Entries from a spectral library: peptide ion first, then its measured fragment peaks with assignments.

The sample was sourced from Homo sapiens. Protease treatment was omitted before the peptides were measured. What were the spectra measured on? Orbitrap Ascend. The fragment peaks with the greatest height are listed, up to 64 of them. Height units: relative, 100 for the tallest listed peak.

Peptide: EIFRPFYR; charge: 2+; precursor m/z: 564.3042
1127.600 = 100 [p]
995.451 = 7
1109.590 = 7
866.409 = 6
136.076 = 5 [imm Y]
243.134 = 5 [b_2]
582.304 = 3 [y_4]
868.448 = 3 [y_6-NH3]
703.346 = 3
132.102 = 3
998.558 = 3 [y_7]
215.139 = 3 [a_2]
685.333 = 2
953.489 = 2 [b_7]
197.129 = 2
175.119 = 2 [y_1]
616.312 = 1
849.396 = 1
925.493 = 1 [a_7]
120.081 = 1 [imm F]
978.433 = 1
838.409 = 1
Estimated confidence: confident, 99%

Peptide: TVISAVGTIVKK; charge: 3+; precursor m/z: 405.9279
136.062 = 100
901.403 = 76
173.129 = 50 [a_2]
451.266 = 43
285.098 = 42
661.404 = 41
623.317 = 32
1014.485 = 29
738.338 = 24
645.431 = 20 [y_6]
554.258 = 20
902.569 = 20 [y_9]
561.037 = 19
441.173 = 17
136.076 = 17
169.086 = 17
243.088 = 16
338.183 = 16
175.119 = 14
564.351 = 13
463.001 = 12
257.199 = 11 [y_2-H2O]
815.534 = 11 [y_8]
300.946 = 10
276.946 = 10
413.178 = 10
201.124 = 9 [b_2]
253.094 = 9
1015.649 = 9 [y_10]
744.499 = 8 [y_7]
254.150 = 8
183.149 = 8
651.309 = 7
110.071 = 6
451.788 = 6 [y_9 2+]
721.310 = 6
774.484 = 6
318.955 = 5
249.160 = 5
391.229 = 5
120.081 = 5
538.226 = 5
354.141 = 5
481.070 = 4
321.156 = 4
374.276 = 4 [y_3]
116.071 = 4
155.082 = 4
463.061 = 4
416.745 = 3
173.093 = 3
451.995 = 3
238.930 = 3
183.113 = 3 [b_2-H2O]
526.262 = 3
331.206 = 3
275.208 = 3 [y_2]
543.025 = 3
274.930 = 3
143.118 = 3
559.081 = 3
211.145 = 3
884.556 = 3 [y_9-H2O]
434.239 = 3
Estimated confidence: confident, 99%

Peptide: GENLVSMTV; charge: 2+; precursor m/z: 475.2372
219.134 = 100 [y_2]
419.196 = 50 [y_4-H2O]
301.115 = 40 [b_3]
414.199 = 33 [b_4]
386.204 = 30 [a_4]
468.245 = 27
320.128 = 23 [internal-SMT]
159.076 = 22 [a_2]
201.124 = 20 [y_2-H2O]
200.140 = 19
141.066 = 17
118.086 = 16 [y_1]
817.402 = 16
773.375 = 16
187.071 = 16 [b_2]
614.262 = 15
191.085 = 15 [internal-SM-CO]
173.129 = 14
327.203 = 13 [internal-NLV]
513.267 = 13 [b_5]
332.164 = 11 [y_3-H2O]
455.261 = 10
729.349 = 10
133.086 = 10
496.239 = 10 [b_5-NH3]
485.274 = 9 [a_5]
518.264 = 9 [y_5-H2O]
715.310 = 8
120.081 = 8
143.081 = 8
457.184 = 8
233.095 = 8 [internal-MT]
439.177 = 8
355.161 = 8
393.212 = 7
861.434 = 7
401.185 = 6
457.224 = 6
835.527 = 6
350.175 = 6 [y_3]
219.080 = 6 [internal-SM]
369.177 = 6
600.302 = 5 [b_6]
205.100 = 5 [internal-MT-CO]
547.238 = 5
437.207 = 5 [y_4]
597.235 = 5
439.214 = 5
213.124 = 5
271.144 = 5
814.367 = 5
421.167 = 5
452.214 = 5
282.181 = 5
745.395 = 5 [y_7-H2O]
484.150 = 5
483.220 = 5
713.330 = 4 [b_7-H2O]
155.070 = 4
124.039 = 4
403.155 = 4
217.137 = 4
536.277 = 4 [y_5]
731.342 = 4 [b_7]
Estimated confidence: confident, 99%

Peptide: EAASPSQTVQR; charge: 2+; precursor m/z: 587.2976
815.438 = 100 [y_7]
902.471 = 21 [y_8]
718.385 = 11 [y_6]
201.087 = 9 [b_2]
341.146 = 9 [b_4-H2O]
973.505 = 8 [y_9]
972.427 = 7
173.092 = 7 [a_2]
843.388 = 6
359.156 = 6 [b_4]
175.120 = 5 [y_1]
706.978 = 5
129.102 = 5
323.134 = 4
155.082 = 4
503.293 = 4 [y_4]
226.119 = 4
623.044 = 4
313.153 = 4 [internal-PSQ]
258.901 = 4
265.080 = 3
444.334 = 3
182.288 = 3
144.580 = 3
173.472 = 3
Estimated confidence: confident, 99%

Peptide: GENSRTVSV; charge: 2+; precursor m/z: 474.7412
648.368 = 100 [y_6]
846.469 = 99
749.416 = 95
762.406 = 63 [y_7]
744.366 = 58 [b_7]
716.372 = 53 [a_7]
215.139 = 45
707.394 = 42
136.076 = 39
823.239 = 37
205.119 = 37 [y_2]
948.493 = 35
171.113 = 32
831.404 = 30 [b_8]
129.102 = 29
561.338 = 23 [y_5]
199.108 = 23
274.140 = 22
453.193 = 21
374.217 = 20
788.359 = 20
684.321 = 20
141.066 = 19
159.077 = 17 [a_2]
243.134 = 16
425.758 = 16
785.366 = 14
836.433 = 13
192.103 = 13
159.113 = 13
185.092 = 12
425.257 = 12
430.640 = 11
460.290 = 11
187.108 = 11 [y_2-H2O]
120.081 = 11
759.396 = 10
338.598 = 10
201.124 = 10
118.086 = 10 [y_1]
465.249 = 10
403.119 = 10
229.119 = 9
200.139 = 9
237.123 = 9
416.254 = 9
548.736 = 9
466.159 = 8
416.644 = 8
203.102 = 8
143.118 = 8
147.044 = 8
406.134 = 8
309.155 = 8
187.072 = 8 [b_2]
424.240 = 8
604.297 = 8
135.027 = 8
258.144 = 8
173.093 = 8
465.706 = 8
247.128 = 7
157.097 = 7
417.677 = 7
Estimated confidence: confident, 99%